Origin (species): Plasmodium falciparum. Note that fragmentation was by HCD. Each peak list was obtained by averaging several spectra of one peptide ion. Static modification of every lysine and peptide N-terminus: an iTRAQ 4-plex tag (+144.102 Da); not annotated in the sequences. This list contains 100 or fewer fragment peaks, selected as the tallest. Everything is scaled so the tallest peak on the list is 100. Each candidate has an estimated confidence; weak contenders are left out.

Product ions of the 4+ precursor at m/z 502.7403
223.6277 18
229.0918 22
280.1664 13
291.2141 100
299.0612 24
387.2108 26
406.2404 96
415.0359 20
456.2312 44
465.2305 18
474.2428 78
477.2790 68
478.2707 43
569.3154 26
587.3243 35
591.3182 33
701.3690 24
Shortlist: {"NQSINNNMNNENADK": "99%"}
Mods: only the fixed ones; Theoretical neutral mass: 2006.9320 Da; Backbone bonds with an ion: 8 of 14
Assigned peaks: [(229.0918, "internal NN"), (291.2141, "y1"), (387.2108, "b2"), (406.2404, "y2"), (456.2312, "b3-H2O"), (474.2428, "b3"), (477.2790, "y3"), (569.3154, "b4-H2O"), (587.3243, "b4"), (591.3182, "y4"), (701.3690, "b5")]